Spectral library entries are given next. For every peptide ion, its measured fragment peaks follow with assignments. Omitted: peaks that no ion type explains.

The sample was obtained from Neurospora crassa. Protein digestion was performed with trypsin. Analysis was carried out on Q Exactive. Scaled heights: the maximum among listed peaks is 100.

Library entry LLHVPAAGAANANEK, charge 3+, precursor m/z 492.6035
110.072 <63> [immonium H] / 129.103 <66> [y1-H2O]
130.087 <24> [y1-NH3] / 147.113 <34> [y1]
240.135 <17> [PAA internal] / 258.145 <16> [y2-H2O]
276.155 <14> [y2] / 350.219 <13> [LHV internal]
364.235 <100> [b3] / 373.172 <16> [y3-NH3]
390.199 <24> [y3] / 435.309 <11> [a4]
461.234 <29> [y4] / 463.306 <51> [b4]
558.250 <17> [y5-NH3] / 575.279 <43> [y5]
631.394 <16> [b6] / 646.312 <40> [y6]
759.457 <25> [b8] / 774.372 <13> [y8]
Confidence in the match: 0.99